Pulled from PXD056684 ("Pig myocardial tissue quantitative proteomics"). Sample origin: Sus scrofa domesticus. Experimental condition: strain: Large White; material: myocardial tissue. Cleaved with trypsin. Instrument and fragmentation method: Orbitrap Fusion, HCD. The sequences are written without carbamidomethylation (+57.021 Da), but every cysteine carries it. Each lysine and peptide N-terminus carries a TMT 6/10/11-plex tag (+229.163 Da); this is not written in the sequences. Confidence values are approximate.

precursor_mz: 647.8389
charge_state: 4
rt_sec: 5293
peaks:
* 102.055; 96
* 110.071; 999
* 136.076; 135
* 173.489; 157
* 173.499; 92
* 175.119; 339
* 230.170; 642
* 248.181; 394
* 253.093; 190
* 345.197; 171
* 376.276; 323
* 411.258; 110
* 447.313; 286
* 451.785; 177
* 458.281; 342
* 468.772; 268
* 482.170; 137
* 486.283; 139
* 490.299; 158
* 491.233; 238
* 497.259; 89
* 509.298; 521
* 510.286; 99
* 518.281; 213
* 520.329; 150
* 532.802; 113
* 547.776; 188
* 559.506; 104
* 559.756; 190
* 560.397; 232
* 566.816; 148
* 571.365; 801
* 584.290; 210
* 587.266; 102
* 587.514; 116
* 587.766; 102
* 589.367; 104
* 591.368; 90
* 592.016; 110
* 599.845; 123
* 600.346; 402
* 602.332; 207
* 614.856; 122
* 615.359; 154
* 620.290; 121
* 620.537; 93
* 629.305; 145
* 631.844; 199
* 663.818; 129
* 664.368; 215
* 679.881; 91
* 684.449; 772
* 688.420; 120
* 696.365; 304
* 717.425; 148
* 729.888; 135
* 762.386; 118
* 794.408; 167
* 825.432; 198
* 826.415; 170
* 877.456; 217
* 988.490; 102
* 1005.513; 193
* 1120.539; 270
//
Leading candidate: NAAHEDGGIYSLTVENPAGSK [fairly high]
Formula: C106[13C]8H180N28[15N]2O38
Theoretical neutral mass: 2587.3284 Da
Precursor error: -0.7 ppm
Share of listed intensity explained: 24%
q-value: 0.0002
Precursor neutral mass: 2587.326 Da
Order not fixed by the main ion series: N1-A3, H4-G8, S11-N16, G19-S20
Peak assignments: y1 at 376.276; y3 at 520.329; y4 at 591.368; y5 at 688.420; b3 at 486.283; b8(2+) at 491.233; b9(2+) at 547.776; b10(2+) at 629.305; b11-H2O(2+) at 663.818; immonium E at 102.055; immonium H at 110.071; immonium Y at 136.076; tag ion at 230.170